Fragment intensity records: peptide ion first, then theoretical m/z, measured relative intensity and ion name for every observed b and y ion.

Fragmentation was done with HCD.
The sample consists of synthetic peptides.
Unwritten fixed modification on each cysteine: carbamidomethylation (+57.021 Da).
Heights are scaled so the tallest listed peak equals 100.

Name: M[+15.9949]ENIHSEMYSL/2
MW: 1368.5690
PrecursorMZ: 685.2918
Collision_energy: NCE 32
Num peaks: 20
110.071 7 imm(H)
132.102 44 y1
219.134 100 y2
277.085 11 b2
364.655 3 b6^2+
382.197 6 y3
391.128 10 b3
429.177 40 b7^2+
494.697 10 b8^2+
504.212 10 b4
619.744 2 b10^2+
641.271 26 b5
642.280 5 y5
728.303 14 b6
729.312 5 y6
857.346 71 b7
866.371 2 y7
988.386 84 b8
1151.450 21 b9
1238.482 3 b10

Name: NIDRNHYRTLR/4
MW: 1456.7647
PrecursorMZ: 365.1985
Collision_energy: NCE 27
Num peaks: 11
175.119 4 y1
273.180 2 y4^2+
282.496 13 y6^3+
354.711 25 y5^2+
357.181 10 b8^3+
372.544 26 y8^3+
389.251 3 y3
410.887 100 y9^3+
423.241 8 y6^2+
448.581 49 y10^3+
480.262 6 y7^2+

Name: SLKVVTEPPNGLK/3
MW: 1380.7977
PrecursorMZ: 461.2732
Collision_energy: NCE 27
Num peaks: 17
147.113 9 y1
201.123 13 b2
260.197 2 y2
264.661 1 y5^2+
313.187 67 y6^2+
314.705 2 b6^2+
329.218 1 b3
379.226 4 b7^2+
428.287 16 b4
527.355 14 b5
528.314 45 y5
591.348 2 y11^2+
625.367 100 y6
628.403 12 b6
754.409 5 y7
757.445 15 b7
855.457 3 y8

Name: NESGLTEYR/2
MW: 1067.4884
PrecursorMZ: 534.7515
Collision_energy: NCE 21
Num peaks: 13
175.119 21 y1
244.093 78 b2
331.125 12 b3
338.182 8 y2
388.146 3 b4
467.225 7 y3
477.730 6 y8^2+
501.230 8 b5
568.273 33 y4
602.278 2 b6
681.357 6 y5
738.378 32 y6
825.410 100 y7

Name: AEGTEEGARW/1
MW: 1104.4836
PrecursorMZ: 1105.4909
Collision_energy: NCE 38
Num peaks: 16
201.087 57 b2
205.097 12 y1
258.108 46 b3
359.156 28 b4
361.198 20 y2
488.199 15 b5
489.257 100 y4
617.241 5 b6
618.299 47 y5
674.263 5 b7
745.300 4 b8
747.342 9 y6
848.390 7 y7
901.401 28 b9
905.411 48 y8
1034.454 2 y9

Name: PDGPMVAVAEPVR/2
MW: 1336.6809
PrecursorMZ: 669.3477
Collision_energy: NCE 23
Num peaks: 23
175.119 5 y1
213.087 17 b2
270.108 14 b3
371.240 24 y3
498.202 14 b5
500.283 15 y4
534.797 11 y10^2+
563.308 17 y11^2+
571.320 34 y5
597.270 49 b6
620.821 2 y12^2+
668.307 20 b7
670.388 38 y6
741.425 100 y7
767.376 13 b8
838.413 8 b9
840.494 24 y8
967.455 9 b10
971.534 5 y9
1068.587 13 y10
1125.609 24 y11
1163.577 2 b12
1240.635 13 y12